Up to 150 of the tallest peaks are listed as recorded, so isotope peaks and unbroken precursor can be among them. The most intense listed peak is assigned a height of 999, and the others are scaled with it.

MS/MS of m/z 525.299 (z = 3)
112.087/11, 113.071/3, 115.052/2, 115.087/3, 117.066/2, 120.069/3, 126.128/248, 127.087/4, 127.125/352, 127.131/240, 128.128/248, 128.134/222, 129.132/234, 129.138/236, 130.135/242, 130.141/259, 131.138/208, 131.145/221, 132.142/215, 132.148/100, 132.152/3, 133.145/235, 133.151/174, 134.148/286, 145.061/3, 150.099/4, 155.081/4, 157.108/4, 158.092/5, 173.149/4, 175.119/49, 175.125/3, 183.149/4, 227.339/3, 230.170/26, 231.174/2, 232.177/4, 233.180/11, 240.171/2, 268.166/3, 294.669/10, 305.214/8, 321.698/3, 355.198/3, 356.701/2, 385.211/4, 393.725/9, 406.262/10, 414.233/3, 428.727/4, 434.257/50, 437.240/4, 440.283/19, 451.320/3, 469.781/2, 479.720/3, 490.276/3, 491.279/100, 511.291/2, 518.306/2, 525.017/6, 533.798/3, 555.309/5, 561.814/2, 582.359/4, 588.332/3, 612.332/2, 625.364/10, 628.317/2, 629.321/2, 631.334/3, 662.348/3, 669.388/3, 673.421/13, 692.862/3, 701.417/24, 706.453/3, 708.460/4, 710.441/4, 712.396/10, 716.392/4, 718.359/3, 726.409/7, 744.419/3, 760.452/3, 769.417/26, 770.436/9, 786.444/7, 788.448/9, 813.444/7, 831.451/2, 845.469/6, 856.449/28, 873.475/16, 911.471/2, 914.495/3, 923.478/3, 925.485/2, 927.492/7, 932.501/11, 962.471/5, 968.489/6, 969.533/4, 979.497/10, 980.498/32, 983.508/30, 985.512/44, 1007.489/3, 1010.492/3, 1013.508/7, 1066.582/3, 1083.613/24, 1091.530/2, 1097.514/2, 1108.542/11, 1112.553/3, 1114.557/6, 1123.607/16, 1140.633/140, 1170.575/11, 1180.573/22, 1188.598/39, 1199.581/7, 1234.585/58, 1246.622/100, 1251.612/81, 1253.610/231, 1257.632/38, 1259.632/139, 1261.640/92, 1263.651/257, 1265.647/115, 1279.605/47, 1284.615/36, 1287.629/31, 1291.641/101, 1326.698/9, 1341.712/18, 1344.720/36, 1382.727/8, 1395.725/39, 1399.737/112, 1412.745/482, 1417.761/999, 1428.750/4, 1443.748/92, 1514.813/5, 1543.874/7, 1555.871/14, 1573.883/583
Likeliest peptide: GPK[TMTpro]GGSGDYK[TMTpro] (confidence 0.25); else [TMTpro]-EGEK[TMTpro]EAFR (confidence 0.15); else something unlisted (confidence 0.60)
Interpreted peaks for the first candidate: [(451.320, "y1"), (786.444, "y4"), (393.725, "y4 2+"), (873.475, "y5"), (437.240, "y5 2+"), (155.081, "b2"), (701.417, "b5"), (788.448, "b6"), (845.469, "b7"), (712.396, "y3-NH3"), (356.701, "y3-NH3 2+"), (769.417, "y4-NH3"), (385.211, "y4-NH3 2+"), (856.449, "y5-NH3"), (428.727, "y5-NH3 2+"), (770.436, "b6-H2O"), (414.233, "b7-H2O 2+"), (1573.883, "precursor"), (305.214, "tag ion"), (126.128, "tag reporter"), (127.125, "tag reporter"), (127.131, "tag reporter"), (128.128, "tag reporter"), (128.134, "tag reporter"), (129.132, "tag reporter"), (129.138, "tag reporter"), (130.135, "tag reporter"), (130.141, "tag reporter"), (131.138, "tag reporter"), (131.145, "tag reporter"), (132.142, "tag reporter"), (132.148, "tag reporter"), (132.152, "tag reporter"), (133.145, "tag reporter"), (133.151, "tag reporter"), (134.148, "tag reporter")]

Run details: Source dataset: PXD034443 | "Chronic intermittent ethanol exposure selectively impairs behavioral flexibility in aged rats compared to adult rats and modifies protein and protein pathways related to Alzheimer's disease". Derived from Rattus norvegicus. Conditions of this sample: material: hippocampus; time: young adult (8 weeks old at start); tmt mix: ethanol gavage and water gavage rats; fraction: 12. The digestion used trypsin. Mass spectrometer used: Q Exactive HF.